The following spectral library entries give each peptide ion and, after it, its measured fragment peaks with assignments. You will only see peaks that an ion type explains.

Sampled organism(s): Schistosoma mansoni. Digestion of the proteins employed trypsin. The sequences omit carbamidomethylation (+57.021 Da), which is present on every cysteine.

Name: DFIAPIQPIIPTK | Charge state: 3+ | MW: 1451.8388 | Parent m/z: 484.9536
"m/e","INTENSITY","Ion"
"101.071","36","Imm-Q"
"120.081","31","Imm-F"
"129.102","20","y1-H2O"
"130.087","8","y1-NH3"
"141.102","3","int AP-CO"
"147.113","18","y1"
"169.097","8","int AP"
"171.113","6","int PT-CO"
"183.149","43","int PI-CO"
"199.108","6","int PT"
"211.144","35","int PI"
"230.150","3","y2-H2O"
"235.108","62","a2"
"248.161","13","y2"
"263.103","32","b2"
"282.181","6","int IAP"
"324.228","5","int PII"
"327.204","9","y3-H2O"
"339.203","21","int PIQ"
"345.213","100","y3"
"358.177","2","b3-H2O"
"376.187","30","b3"
"410.239","3","int APIQ"
"447.223","20","b4"
"458.298","17","y4"
"516.283","4","a5"
"544.276","14","b5"
"668.434","56","y6"
"779.468","10","y7-NH3"
How sure: very strong, 99%

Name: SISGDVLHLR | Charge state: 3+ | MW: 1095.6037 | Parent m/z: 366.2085
"m/e","INTENSITY","Ion"
"86.097","52","Imm-L/I"
"110.072","9","Imm-H"
"117.066","9","int SG-CO"
"145.061","12","int SG"
"173.129","100","a2"
"175.119","19","y1"
"201.123","9","b2"
"223.155","1","int LH-CO"
"251.150","9","int LH"
"260.088","39","int SGD"
"271.177","1","y2-NH3"
"272.124","2","int GDV"
"288.203","13","y2"
"359.157","4","int SGDV"
"364.234","1","int LHL"
"408.235","6","y3-NH3"
"425.262","38","y3"
"521.322","3","y4-NH3"
"538.346","56","y4"
"637.415","18","y5"
"752.440","16","y6"
"809.462","7","y7"
How sure: very strong, 99%

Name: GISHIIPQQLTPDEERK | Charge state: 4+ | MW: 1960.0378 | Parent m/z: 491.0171
"m/e","INTENSITY","Ion"
"147.112","14","y1"
"240.135","15","b3-H2O"
"258.145","8","b3"
"303.214","18","y2"
"338.181","17","int ISH"
"395.205","16","b4"
"451.267","11","int ISHI"
"480.293","16","a5"
"508.288","47","b5"
"561.298","21","y4"
"621.372","51","b6"
"676.323","27","y5"
"773.379","100","y6"
"874.425","22","y7"
How sure: very strong, 99%

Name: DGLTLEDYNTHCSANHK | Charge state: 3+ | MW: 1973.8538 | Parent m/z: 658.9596
"m/e","INTENSITY","Ion"
"136.074","69","Imm-Y"
"147.113","53","y1"
"173.056","37","b2"
"258.145","31","a3"
"266.162","31","y2-H2O"
"284.173","24","y2"
"286.140","58","b3"
"358.161","20","int LED"
"369.177","91","b4-H2O"
"387.188","51","b4"
"459.207","17","int TLED"
"556.287","51","y5"
"716.314","88","y6"
"853.373","100","y7"
"954.423","30","y8"
"1068.463","41","y9"
How sure: very strong, 99%